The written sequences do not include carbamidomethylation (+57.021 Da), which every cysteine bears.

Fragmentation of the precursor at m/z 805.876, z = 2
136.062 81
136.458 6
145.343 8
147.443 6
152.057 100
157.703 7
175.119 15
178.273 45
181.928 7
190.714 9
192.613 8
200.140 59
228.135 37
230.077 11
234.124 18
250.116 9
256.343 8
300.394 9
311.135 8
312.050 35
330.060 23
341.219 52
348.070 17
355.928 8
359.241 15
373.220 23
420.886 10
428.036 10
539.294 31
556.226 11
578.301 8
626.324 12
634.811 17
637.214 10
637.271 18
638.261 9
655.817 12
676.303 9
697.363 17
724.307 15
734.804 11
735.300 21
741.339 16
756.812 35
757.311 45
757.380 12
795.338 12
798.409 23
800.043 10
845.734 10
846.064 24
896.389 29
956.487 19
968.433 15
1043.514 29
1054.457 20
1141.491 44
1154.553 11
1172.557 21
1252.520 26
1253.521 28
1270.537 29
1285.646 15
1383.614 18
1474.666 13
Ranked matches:
1. NLLESSATASPS(ph)PTR | 0.98
Elemental formula: C63H108N19O28P
Theoretical neutral mass: 1609.7349 Da
Neutral mass: 1609.737 Da
Peaks accounted for: 175.119 is y1, 373.220 is y3, 637.271 is y5, 724.307 is y6, 795.338 is y7, 896.389 is y8, 1054.457 is y10, 1141.491 is y11, 1270.537 is y12, 1383.614 is y13, 228.135 is b2, 341.219 is b3, 1043.514 is y11-H3PO4, 1172.557 is y12-H3PO4, 1252.520 is y12-H2O, 1285.646 is y13-H3PO4, 200.140 is a2, 1253.521 is y12-H2O isotope

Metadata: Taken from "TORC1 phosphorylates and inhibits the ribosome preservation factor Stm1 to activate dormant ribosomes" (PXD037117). Species listed for the study: Saccharomyces cerevisiae and Homo sapiens. Experimental condition: extract: phosphopeptides (Fe(III)-IMAC enrichment). Measurements were performed with Orbitrap Fusion Lumos as the instrument.